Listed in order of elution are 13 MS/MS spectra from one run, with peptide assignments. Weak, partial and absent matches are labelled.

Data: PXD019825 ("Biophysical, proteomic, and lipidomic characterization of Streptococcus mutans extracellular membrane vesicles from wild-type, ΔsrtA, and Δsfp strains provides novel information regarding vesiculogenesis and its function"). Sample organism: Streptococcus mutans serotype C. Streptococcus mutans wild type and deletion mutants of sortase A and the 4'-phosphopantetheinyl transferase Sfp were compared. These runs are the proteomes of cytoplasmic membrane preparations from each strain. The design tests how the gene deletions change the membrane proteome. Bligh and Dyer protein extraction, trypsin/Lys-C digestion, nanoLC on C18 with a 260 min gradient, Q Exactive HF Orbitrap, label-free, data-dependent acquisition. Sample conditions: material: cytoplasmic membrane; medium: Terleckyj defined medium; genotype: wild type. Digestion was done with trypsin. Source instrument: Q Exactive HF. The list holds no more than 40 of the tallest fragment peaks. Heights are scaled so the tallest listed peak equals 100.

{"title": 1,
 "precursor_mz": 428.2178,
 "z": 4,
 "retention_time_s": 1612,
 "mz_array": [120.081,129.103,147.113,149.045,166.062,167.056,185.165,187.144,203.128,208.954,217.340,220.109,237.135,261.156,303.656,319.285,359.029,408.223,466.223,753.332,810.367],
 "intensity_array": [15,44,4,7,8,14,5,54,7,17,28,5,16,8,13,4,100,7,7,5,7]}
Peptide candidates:
1. TIVHGTYKGETDFNK (highly likely, 90%)
Mods: none
Bond coverage: 6 of 14
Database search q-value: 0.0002
Observed mass: 1708.842 Da
Residues the ladder does not order: T1-V3, H4-K8, E10-D12
Annotated peaks: 120.08 [F immonium], 129.10 [y(1)-H2O], 147.11 [y(1)], 187.14 [a(2)], 261.16 [y(2)], 408.22 [y(3)], 466.22 [y(12)+++], 753.33 [y(6)], 810.37 [y(7)]

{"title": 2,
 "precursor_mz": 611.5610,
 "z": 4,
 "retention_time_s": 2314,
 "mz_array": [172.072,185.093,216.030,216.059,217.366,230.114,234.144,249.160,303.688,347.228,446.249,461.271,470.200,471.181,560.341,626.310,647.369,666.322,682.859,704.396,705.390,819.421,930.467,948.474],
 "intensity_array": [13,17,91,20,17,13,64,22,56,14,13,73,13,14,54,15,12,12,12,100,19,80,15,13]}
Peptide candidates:
1. QTGNSPVHKGVYLNEDGSVNLSK (highly likely, 90%)
Mods: none
Bond coverage: 9 of 22
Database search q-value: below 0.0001
Observed mass: 2442.215 Da
Residues the ladder does not order: Q1-T2, G3-N14, S22-K23
Annotated peaks: 172.07 [internal GN], 185.09 [internal SP], 230.11 [b(2)], 234.14 [y(2)], 347.23 [y(3)], 461.27 [y(4)], 470.20 [b(5)-H2O], 471.18 [b(5)-NH3], 560.34 [y(5)], 626.31 [b(12)-NH3++], 647.37 [y(6)], 666.32 [b(7)-H2O], 682.86 [b(13)-NH3++], 704.40 [y(7)], 819.42 [y(8)], 930.47 [y(9)-H2O], 948.47 [y(9)]

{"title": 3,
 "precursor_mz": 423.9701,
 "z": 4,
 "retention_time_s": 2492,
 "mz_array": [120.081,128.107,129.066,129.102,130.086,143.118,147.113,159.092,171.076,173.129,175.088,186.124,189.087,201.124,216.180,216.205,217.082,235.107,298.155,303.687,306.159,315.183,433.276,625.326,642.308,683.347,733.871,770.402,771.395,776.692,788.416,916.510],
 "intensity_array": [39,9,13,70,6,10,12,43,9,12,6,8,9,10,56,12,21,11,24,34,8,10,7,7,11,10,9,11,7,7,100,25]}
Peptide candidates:
1. GAVTDFWKPEETGKK (highly likely, 90%)
Mods: none
Bond coverage: 6 of 14
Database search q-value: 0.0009
Observed mass: 1691.851 Da
Residues the ladder does not order: G1-A2, V3-D5, F6-W7, P9-E11, T12-K14
Annotated peaks: 120.08 [F immonium], 129.07 [b(2)], 129.10 [y(1)-H2O], 130.09 [y(1)-NH3], 147.11 [y(1)], 159.09 [W immonium], 173.13 [internal VT-CO], 186.12 [internal GK], 189.09 [internal TD-CO], 201.12 [internal VT], 217.08 [internal TD], 315.18 [internal WK], 433.28 [y(4)], 625.33 [y(10)++], 642.31 [internal PEETGK], 770.40 [y(7)-H2O], 771.40 [y(7)-NH3], 788.42 [y(7)], 916.51 [y(8)]

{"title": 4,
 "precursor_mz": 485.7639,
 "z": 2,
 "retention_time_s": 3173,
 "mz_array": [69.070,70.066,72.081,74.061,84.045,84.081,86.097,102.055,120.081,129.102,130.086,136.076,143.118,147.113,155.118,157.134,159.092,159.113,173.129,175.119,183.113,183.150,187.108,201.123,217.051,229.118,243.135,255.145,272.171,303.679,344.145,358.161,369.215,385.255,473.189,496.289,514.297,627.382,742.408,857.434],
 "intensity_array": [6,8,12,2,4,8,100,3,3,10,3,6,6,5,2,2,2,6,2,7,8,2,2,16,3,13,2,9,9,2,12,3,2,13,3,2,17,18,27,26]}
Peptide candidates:
1. IDDLELPR (almost certain, 99%)
Mods: none
Bond coverage: 7 of 7
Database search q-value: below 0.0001
Observed mass: 969.513 Da
Residues the ladder does not order: none
Annotated peaks: 70.07 [P immonium], 84.05 [E-H2O immonium], 86.10 [L/I immonium], 102.06 [E immonium], 175.12 [y(1)], 201.12 [a(2)], 229.12 [b(2)], 243.14 [internal LE], 255.15 [y(2)-NH3], 272.17 [y(2)], 344.15 [b(3)], 358.16 [internal DLE], 385.26 [y(3)], 473.19 [internal DDLE], 496.29 [y(4)-H2O], 514.30 [y(4)], 627.38 [y(5)], 742.41 [y(6)], 857.43 [y(7)]

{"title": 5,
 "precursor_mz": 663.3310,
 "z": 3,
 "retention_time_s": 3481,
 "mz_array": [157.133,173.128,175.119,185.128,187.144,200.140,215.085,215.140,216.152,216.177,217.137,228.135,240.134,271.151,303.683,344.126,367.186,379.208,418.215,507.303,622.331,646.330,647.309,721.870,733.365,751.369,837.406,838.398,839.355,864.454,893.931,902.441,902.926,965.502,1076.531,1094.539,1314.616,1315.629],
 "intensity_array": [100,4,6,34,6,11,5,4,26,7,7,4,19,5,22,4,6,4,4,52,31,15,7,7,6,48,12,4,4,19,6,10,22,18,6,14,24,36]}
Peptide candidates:
1. AIMTEKGYETLEDFRGK (almost certain, 99%)
Mods: none
Bond coverage: 9 of 16
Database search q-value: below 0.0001
Observed mass: 1986.971 Da
Residues the ladder does not order: A1-I2, M3-E5, G7-Y8, F14-K17
Annotated peaks: 157.13 [a(2)], 185.13 [b(2)], 187.14 [internal TL-CO], 215.14 [internal TL], 367.19 [y(6)-H2O++], 507.30 [y(4)], 622.33 [y(5)], 721.87 [y(12)++], 733.37 [y(6)-H2O], 751.37 [y(6)], 864.45 [y(7)], 893.93 [y(15)-NH3++], 902.44 [y(15)++], 965.50 [y(8)], 1076.53 [y(9)-H2O], 1094.54 [y(9)], 1314.62 [y(11)], 1315.63 [y(11) M+1]

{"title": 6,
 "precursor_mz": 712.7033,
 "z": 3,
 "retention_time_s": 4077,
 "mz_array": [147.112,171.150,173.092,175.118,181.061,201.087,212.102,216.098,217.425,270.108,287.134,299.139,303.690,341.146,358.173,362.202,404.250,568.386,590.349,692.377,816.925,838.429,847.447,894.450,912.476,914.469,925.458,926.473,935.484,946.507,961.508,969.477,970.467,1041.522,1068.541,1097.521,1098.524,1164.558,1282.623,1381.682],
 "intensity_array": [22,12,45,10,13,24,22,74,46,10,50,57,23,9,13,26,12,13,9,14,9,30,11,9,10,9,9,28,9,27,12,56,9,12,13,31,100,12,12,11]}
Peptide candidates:
1. SQAAFSELNNKVQESVSGIK (highly likely, 90%)
Mods: none
Bond coverage: 8 of 19
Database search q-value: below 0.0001
Observed mass: 2135.088 Da
Residues the ladder does not order: S1-Q2, F5-K11, Q13-E14, S15-V16, S17-I19
Annotated peaks: 147.11 [y(1)], 216.10 [b(2)], 270.11 [b(3)-NH3], 287.13 [b(3)], 341.15 [b(4)-NH3], 358.17 [b(4)], 404.25 [y(4)], 590.35 [y(6)], 847.45 [y(8)], 946.51 [y(9)], 1068.54 [p++]

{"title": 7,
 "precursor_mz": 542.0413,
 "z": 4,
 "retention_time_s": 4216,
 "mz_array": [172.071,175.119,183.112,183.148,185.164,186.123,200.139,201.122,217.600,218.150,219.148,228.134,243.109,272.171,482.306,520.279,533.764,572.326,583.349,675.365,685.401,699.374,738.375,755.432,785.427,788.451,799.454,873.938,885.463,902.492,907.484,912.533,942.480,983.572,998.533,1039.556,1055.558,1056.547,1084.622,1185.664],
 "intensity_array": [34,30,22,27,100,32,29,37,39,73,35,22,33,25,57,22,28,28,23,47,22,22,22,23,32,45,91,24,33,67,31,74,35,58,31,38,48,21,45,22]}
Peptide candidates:
1. AGNVTDRWILHNLNETIAK (highly likely, 90%)
Mods: none
Bond coverage: 6 of 18
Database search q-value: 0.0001
Observed mass: 2164.136 Da
Residues the ladder does not order: A1-N3, V4-L10, N14-I17, A18-K19
Annotated peaks: 200.14 [y(2)-H2O], 201.12 [y(2)-NH3], 218.15 [y(2)], 243.11 [b(3)], 520.28 [y(9)++], 675.37 [y(6)], 788.45 [y(7)], 885.46 [y(8)-NH3], 902.49 [y(8)], 1039.56 [y(9)]
Another precursor seems to contribute: LVNDTTAINLHFIR [z=3] - 175.12 [y(1)], 572.33 [y(4)], 799.45 [y(6)], 983.57 [y(8)], 1084.62 [y(9)], 1185.66 [y(10)]

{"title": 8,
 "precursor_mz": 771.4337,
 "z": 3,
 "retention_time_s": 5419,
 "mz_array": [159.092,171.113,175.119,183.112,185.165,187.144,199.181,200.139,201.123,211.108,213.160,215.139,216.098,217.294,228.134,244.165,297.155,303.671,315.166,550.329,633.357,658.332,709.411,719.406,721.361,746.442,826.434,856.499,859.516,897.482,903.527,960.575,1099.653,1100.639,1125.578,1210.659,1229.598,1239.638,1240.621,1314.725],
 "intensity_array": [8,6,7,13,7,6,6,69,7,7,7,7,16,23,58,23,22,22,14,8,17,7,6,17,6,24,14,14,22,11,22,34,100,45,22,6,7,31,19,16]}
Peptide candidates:
1. ILQDRAEALDNITILTNVATK (highly likely, 90%)
Mods: none
Bond coverage: 8 of 20
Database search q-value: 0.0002
Observed mass: 2311.279 Da
Residues the ladder does not order: I1-E7, L9-D10, T16-K21
Annotated peaks: 199.18 [a(2)], 201.12 [y(4)-NH3++], 297.16 [internal TNV-H2O], 315.17 [internal TNV], 633.36 [y(6)], 746.44 [y(7)], 826.43 [b(7)], 859.52 [y(8)], 897.48 [b(8)], 960.58 [y(9)], 1125.58 [b(10)], 1239.64 [b(11)]

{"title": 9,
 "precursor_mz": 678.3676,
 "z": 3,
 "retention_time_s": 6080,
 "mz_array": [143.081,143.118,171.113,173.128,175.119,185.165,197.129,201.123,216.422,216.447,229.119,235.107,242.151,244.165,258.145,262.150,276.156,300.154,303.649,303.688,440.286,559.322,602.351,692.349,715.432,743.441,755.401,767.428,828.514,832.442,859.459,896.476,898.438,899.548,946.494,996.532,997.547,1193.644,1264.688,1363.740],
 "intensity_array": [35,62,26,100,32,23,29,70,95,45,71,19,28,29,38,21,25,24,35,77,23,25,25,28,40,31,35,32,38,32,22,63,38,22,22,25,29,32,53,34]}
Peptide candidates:
1. QIQLSKDHDLPFVVHTR (about even, 60%)
Observed mass: 2032.081 Da
Annotated peaks: 175.12 [y(1)], 242.15 [b(2)], 832.44 [y(14)++], 896.48 [y(15)++]

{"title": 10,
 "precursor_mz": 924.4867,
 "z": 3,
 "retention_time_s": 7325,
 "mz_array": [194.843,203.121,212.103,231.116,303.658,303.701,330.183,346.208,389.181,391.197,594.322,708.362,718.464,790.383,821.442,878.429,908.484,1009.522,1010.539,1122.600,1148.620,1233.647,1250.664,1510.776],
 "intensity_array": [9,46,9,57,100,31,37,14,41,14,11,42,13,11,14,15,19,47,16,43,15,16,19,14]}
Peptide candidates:
1. MVVISNYLINNPYQLTSLNTFAQK (highly likely, 90%)
Mods: none
Bond coverage: 11 of 23
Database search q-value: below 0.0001
Observed mass: 2770.438 Da
Residues the ladder does not order: M1-V2, I4-N11, P12-Y13, T20-F21, A22-K24
Annotated peaks: 203.12 [a(2)], 212.10 [internal NP], 231.12 [b(2)], 330.18 [b(3)], 346.21 [y(3)], 389.18 [internal PYQ], 391.20 [internal NYL], 594.32 [y(5)], 708.36 [y(6)], 790.38 [b(7)-NH3], 821.44 [y(7)], 908.48 [y(8)], 1009.52 [y(9)], 1122.60 [y(10)], 1233.65 [y(11)-NH3], 1250.66 [y(11)], 1510.78 [y(13)]

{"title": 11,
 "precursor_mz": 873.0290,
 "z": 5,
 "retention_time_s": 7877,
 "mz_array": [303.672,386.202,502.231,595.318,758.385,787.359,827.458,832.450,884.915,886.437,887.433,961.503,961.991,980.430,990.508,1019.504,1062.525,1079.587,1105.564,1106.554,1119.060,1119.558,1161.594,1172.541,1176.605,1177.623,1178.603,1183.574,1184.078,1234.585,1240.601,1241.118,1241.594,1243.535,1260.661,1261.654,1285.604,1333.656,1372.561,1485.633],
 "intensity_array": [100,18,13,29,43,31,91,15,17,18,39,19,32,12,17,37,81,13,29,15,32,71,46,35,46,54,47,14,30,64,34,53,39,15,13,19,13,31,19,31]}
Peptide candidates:
1. LGIIDDDGIDHVFTGAELNELSDEEFQKVFKQYSVYAR (highly likely, 90%)
Mods: none
Bond coverage: 12 of 37
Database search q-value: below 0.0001
Observed mass: 4360.109 Da
Residues the ladder does not order: L1-E17, S22-D23, F26-K28, F30-K31, S34-R38
Annotated peaks: 595.32 [y(5)], 758.39 [y(6)], 832.45 [y(13)++], 884.92 [b(17)++], 886.44 [y(7)], 961.50 [y(15)++], 1062.53 [y(17)++], 1119.06 [y(18)++], 1119.56 [b(21)++], 1161.59 [y(9)], 1183.57 [y(19)++], 1184.08 [y(19)++ M+1], 1240.60 [y(20)++], 1260.66 [y(10)], 1261.65 [y(10) M+1]
Another precursor seems to contribute: QSGIPEFQVADIVEDYPILEEAR [z=3] - 386.20 [b(4)], 827.46 [y(7)], 1234.59 [y(10)], 1333.66 [y(11)]

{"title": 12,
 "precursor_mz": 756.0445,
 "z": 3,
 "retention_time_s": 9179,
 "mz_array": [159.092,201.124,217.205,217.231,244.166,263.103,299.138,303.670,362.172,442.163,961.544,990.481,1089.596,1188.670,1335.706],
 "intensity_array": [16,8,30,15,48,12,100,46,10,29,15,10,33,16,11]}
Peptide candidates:
1. YYDFVDQFVQTAERLFPK (highly likely, 90%)
Mods: none
Bond coverage: 5 of 17
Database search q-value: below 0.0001
Observed mass: 2265.112 Da
Residues the ladder does not order: Y1-D3, F4-F8, T11-F16, P17-K18
Annotated peaks: 244.17 [y(2)], 263.10 [internal DF], 299.14 [a(2)], 362.17 [internal DFV], 442.16 [b(3)], 961.54 [y(8)], 1089.60 [y(9)], 1188.67 [y(10)]

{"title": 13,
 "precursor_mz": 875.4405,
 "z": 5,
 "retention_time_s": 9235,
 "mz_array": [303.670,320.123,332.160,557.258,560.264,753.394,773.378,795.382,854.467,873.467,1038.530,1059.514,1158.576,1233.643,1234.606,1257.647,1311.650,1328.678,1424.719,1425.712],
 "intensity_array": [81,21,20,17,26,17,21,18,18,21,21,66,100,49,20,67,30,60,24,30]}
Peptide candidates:
1. TVAMINKYFGGEIPAYVENVTDFDADLAAVVADNLAQYHK (about even, 60%)
Observed mass: 4372.166 Da
Annotated peaks: 332.16 [internal PAY], 560.26 [internal PAYVE], 873.47 [y(7)], 1059.51 [y(9)], 1158.58 [y(10)], 1257.65 [y(11)], 1311.65 [b(12)], 1328.68 [y(12)], 1424.72 [b(13)], 1425.71 [b(13) M+1]